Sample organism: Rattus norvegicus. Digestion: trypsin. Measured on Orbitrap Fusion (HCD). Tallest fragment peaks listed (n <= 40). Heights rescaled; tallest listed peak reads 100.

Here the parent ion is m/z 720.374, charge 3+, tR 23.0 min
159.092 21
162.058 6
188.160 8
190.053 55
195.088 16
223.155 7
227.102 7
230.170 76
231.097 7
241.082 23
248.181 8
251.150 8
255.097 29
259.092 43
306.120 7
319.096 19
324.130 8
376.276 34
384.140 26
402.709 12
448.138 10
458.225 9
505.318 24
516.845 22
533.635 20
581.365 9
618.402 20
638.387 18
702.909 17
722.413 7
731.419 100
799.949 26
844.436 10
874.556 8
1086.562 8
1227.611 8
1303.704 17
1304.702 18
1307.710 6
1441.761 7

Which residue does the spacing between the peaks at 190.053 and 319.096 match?
gap=129.043; residue=glutamate (E); residue mass=129.043

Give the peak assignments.
a1 (162.058), b1 (190.053), int. HG (195.088), int. LH-CO (223.155), intact tag (230.170), int. EE-CO (231.097), int. EE-H2O (241.082), int. LH (251.150), b2-CH4SO (255.097), int. EE (259.092), int. HGE-H2O (306.120), b2 (319.096), int. HGE (324.130), y1 (376.276), b3-CH4SO (384.140), b3 (448.138), y2 (505.318), y5^2+ (516.845), y6^2+ (581.365), y3 (618.402), y7^2+ (638.387), y8^2+ (702.909), y9-H2O^2+ (722.413), y9^2+ (731.419), y10^2+ (799.949)

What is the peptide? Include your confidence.
(ac)-M(ox)EELHGENEGK(tmt)LEK(tmt)
Estimated confidence: very high

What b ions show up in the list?
b1, b2 and b3.

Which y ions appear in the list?
y1, y2, y3, y5, y6, y7, y8, y9 and y10.